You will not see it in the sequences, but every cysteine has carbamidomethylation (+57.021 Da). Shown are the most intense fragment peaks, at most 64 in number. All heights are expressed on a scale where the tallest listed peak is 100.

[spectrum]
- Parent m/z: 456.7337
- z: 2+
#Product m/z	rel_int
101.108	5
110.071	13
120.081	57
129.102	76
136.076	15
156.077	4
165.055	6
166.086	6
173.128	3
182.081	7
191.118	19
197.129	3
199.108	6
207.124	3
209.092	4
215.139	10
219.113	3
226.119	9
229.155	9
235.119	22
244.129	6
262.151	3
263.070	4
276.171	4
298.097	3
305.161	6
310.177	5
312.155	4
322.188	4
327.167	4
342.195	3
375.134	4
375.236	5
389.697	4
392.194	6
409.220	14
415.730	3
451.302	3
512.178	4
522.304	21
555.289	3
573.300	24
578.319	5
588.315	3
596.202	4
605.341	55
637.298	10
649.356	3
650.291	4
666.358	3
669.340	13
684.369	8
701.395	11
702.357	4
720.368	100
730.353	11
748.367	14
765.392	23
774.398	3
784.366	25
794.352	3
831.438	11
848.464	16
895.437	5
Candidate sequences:
- KDM[+15.9949]LSRF	99%
PTMs: oxidation on M3; Theoretical neutral mass: 911.4535 Da; Backbone bonds with an ion: 6 of 6; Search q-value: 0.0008; Source protein: alanine transaminase (C32F10.8, O01685); Organism: Caenorhabditis elegans
Peak annotations: {"a_1": 101.108, "F immonium": 120.081, "y_1": 166.086, "b_2-18": 226.119, "b_2": 244.129, "y_2-17": 305.161, "y_2": 322.188, "b_3-64": 327.167, "y_3-17": 392.194, "y_3": 409.220, "y_4": 522.304, "y_5-64": 605.341, "y_5": 669.340, "y_6-64": 720.368, "b_6-17": 730.353, "y_6": 784.366}

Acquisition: Species of origin: Caenorhabditis elegans. Peptides were generated by digestion with chymotrypsin.